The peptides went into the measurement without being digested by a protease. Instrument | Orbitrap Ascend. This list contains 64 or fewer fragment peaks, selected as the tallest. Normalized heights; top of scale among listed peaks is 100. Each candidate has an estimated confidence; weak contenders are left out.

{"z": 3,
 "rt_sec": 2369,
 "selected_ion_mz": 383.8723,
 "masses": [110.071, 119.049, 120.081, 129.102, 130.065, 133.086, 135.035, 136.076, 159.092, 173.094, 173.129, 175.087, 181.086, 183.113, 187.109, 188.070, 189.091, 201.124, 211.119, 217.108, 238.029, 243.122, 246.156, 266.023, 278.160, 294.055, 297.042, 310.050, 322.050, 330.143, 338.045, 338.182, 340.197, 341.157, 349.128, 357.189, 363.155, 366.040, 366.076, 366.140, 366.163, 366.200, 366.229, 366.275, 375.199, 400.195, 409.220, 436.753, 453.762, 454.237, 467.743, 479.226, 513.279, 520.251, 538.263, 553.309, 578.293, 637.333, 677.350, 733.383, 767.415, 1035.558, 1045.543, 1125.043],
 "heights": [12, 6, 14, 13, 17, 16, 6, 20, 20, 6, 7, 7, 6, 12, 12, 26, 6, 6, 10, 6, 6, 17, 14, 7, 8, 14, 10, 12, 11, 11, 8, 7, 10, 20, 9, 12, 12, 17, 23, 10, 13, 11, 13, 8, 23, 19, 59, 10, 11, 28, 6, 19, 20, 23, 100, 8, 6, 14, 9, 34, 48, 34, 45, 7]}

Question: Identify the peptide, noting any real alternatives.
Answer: NERLVEARY
Confidence in the match: firm, 99%

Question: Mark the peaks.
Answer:
136.076: imm. Y
338.182: y2
357.189: int EAR
400.195: b3
409.220: y3
453.762: y7²⁺
513.279: b4
520.251: y4-H2O
538.263: y4
637.333: y5
733.383: y6-NH3
1035.558: y8

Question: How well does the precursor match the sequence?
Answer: From the calculated m/z, 383.8719, an error of +1.1 ppm follows.

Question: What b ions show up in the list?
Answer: b3 and b4.

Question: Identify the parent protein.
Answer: Myb/SANT-like DNA-binding domain-containing protein 2 (MSANTD2, Q6P1R3), residues 118 to 126.